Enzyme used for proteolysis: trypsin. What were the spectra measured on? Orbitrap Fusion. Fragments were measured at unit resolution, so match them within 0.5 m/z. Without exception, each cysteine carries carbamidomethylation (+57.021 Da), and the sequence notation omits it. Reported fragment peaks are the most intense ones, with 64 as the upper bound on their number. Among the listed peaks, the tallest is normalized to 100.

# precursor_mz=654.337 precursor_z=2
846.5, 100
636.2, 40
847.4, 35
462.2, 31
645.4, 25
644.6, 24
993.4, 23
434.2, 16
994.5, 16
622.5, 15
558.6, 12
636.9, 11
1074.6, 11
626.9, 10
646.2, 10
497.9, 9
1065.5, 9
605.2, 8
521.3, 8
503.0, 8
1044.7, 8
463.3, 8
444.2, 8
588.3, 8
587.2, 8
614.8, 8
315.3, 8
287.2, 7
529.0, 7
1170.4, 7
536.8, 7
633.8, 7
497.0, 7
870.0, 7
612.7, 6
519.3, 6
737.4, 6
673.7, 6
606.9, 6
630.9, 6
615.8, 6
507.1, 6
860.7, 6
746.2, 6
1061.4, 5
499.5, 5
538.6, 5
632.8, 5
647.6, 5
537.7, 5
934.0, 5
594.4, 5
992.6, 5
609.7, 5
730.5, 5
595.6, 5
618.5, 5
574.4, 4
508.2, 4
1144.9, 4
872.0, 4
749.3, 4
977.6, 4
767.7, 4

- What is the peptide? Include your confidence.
  GSGLFPLDM[Oxidation]QVK, high

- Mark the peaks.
  287.2 a4 | 315.3 b4 | 434.2 a5 | 444.2 b5-H2O | 462.2 b5 | 463.3 b5 13C | 521.3 y4 | 636.2 y5 | 645.4 parent-H2O(2+) | 749.3 y6 | 846.5 y7 | 847.4 y7 13C | 993.4 y8 | 994.5 y8 13C

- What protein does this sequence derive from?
  GDSL esterase/lipase (KP509_35G066200, A0A8T2QHL0), residues 202 to 213.